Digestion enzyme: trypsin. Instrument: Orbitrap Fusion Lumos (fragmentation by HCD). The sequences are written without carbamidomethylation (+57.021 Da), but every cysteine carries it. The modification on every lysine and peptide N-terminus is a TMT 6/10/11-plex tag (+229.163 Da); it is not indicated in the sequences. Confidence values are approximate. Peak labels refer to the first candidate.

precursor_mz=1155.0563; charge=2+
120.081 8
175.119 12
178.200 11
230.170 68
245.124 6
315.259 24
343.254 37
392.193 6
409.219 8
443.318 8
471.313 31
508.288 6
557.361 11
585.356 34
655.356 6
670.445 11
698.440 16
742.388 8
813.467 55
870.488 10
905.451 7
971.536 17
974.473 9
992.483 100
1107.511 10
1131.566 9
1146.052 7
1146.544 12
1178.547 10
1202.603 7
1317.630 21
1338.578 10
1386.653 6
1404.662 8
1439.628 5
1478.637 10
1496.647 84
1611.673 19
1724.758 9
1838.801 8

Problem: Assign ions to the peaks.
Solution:
175.119	y1
409.219	y3
508.288	y4
655.356	y5
742.388	y6
905.451	y7
992.483	y8
1107.511	y9
1178.547	y10
1338.578	y11
1439.628	y12
1496.647	y13
1611.673	y14
1724.758	y15
1838.801	y16
343.254	b1
471.313	b2
585.356	b3
698.440	b4
813.467	b5
870.488	b6
971.536	b7
1131.566	b8
1202.603	b9
1317.630	b10
1404.662	b11
245.124	y2-NH3
392.193	y3-NH3
974.473	y8-H2O
1478.637	y13-H2O
1386.653	b11-H2O
315.259	a1
443.318	a2
557.361	a3
670.445	a4
1146.052	parent-H2O 2+
1146.544	parent-NH3 2+
120.081	imm F
230.170	cleaved tag

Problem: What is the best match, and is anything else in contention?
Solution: LQNLDGTCADSYSFVFSR (prob. 0.99)

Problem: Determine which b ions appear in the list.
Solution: b1, b2, b3, b4, b5, b6, b7, b8, b9, b10 and b11.

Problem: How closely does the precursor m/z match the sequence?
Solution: Error -0.7 ppm vs. calculated m/z 1155.0571.

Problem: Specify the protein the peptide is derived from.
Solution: Retinol-binding protein 4 (Rbp4, Q00724), residues 140 to 157.

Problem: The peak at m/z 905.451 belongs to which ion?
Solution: mz=905.451; ion=y7; description=the last 7 residues (YSFVFSR), charge 1+